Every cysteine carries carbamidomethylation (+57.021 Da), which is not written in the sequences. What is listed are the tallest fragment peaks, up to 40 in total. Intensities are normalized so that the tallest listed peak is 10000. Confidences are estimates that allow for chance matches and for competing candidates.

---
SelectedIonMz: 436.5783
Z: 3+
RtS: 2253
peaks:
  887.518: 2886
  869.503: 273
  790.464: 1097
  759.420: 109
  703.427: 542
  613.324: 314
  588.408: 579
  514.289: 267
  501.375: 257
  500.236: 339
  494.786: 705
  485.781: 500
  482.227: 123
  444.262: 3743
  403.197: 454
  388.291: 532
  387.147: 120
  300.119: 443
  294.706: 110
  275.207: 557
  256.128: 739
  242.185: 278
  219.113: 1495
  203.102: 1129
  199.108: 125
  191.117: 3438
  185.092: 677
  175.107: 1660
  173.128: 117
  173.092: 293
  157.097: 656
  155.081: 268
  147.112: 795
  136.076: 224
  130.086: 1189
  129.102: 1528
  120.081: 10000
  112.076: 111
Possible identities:
#1 FATTPSDSLLKK	near certain
PTMs: none | Precursor error: -0.1 ppm | Explained intensity: 95% | Bonds covered: 10 of 11 | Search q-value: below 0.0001 | Precursor neutral mass: 1306.713 Da | Stretches of unproven order: F1-A2
Labelled peaks:
ion	m/z
y1	147.112
y2	275.207
y3	388.291
y4	501.375
y5	588.408
y5++	294.706
y6	703.427
y7	790.464
y8	887.518
y8++	444.262
y9++	494.786
b2	219.113
y1-H2O	129.102
y1-NH3	130.086
y8-H2O	869.503
y9-H2O++	485.781
b4-H2O	403.197
a2	191.117
int AT-H2O	155.081
int PS-CO	157.097
int AT	173.092
int TT-CO	175.107
int PS	185.092
int TP	199.108
int TT	203.102
int LK	242.185
int PSD	300.119
int PSDS	387.147
int PSDSL	500.236
immonium F	120.081

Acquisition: The biological material was derived from Nasonia vitripennis. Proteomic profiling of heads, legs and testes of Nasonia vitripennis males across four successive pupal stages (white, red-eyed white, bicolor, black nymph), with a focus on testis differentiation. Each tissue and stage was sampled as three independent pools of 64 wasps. The proteins were cleaved with trypsin. The spectra were recorded on Q Exactive HF.